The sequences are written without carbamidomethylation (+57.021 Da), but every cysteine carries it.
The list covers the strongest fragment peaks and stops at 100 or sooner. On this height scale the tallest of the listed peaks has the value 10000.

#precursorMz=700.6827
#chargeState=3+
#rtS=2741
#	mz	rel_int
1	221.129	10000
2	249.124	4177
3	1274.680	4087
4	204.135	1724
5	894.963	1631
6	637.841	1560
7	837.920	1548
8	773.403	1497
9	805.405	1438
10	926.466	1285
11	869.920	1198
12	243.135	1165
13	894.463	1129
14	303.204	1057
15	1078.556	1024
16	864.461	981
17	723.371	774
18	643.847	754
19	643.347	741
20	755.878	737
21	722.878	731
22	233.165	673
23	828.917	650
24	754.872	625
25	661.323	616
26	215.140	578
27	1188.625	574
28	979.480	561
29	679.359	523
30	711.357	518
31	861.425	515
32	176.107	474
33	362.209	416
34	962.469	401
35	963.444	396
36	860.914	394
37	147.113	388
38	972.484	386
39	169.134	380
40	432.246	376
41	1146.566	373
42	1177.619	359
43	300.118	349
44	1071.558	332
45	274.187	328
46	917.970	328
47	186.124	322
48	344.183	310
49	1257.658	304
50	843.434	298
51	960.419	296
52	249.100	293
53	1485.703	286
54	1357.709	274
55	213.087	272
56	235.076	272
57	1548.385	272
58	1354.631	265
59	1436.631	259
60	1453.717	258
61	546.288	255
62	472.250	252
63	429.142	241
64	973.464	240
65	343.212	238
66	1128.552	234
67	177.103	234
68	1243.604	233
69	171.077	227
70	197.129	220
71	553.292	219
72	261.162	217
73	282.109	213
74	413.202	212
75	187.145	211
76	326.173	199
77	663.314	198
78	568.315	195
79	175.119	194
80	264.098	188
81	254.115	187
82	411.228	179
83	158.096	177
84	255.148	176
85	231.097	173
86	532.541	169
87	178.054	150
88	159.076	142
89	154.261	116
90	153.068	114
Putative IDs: {"TFIETSM(+15.99)PVVDRFEEVGK": 0.99}
Modified residues: oxidation on M7 | Backbone bonds with an ion: 14 of 17 | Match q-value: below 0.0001 | Order taken from the database: T1-F2, R12-E14
Assigned peaks: 147.113 [y1], 204.135 [y2], 303.204 [y3], 432.246 [y4], 864.461 [y7], 979.480 [y8], 1078.556 [y9], 1177.619 [y10], 1274.680 [y11], 637.841 [y11++], 711.357 [y12++], 754.872 [y13++], 805.405 [y14++], 869.920 [y15++], 926.466 [y16++], 249.124 [b2], 362.209 [b3], 186.124 [y2-H2O], 962.469 [y8-NH3], 1257.658 [y11-NH3], 1357.709 [y12-CH4SO], 679.359 [y12-CH4SO++], 722.878 [y13-CH4SO++], 773.403 [y14-CH4SO++], 837.920 [y15-CH4SO++], 860.914 [y15-H2O++], 894.463 [y16-CH4SO++], 661.323 [b6-H2O], 221.129 [a2], 169.134 [int. PV-CO], 197.129 [int. PV], 213.087 [int. ET-H2O], 215.140 [int. IE-CO], 231.097 [int. ET], 233.165 [int. FI-CO], 235.076 [int. SM(+15.99)], 243.135 [int. IE], 261.162 [int. FI], 326.173 [int. IET-H2O], 344.183 [int. IET], 894.963 [y16-CH4SO++ iso1]

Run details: Derived from Fusarium graminearum. Conditions of this sample: extract: stress granule-enriched fraction. Peptides were produced with trypsin as the protease. Source instrument: Q Exactive.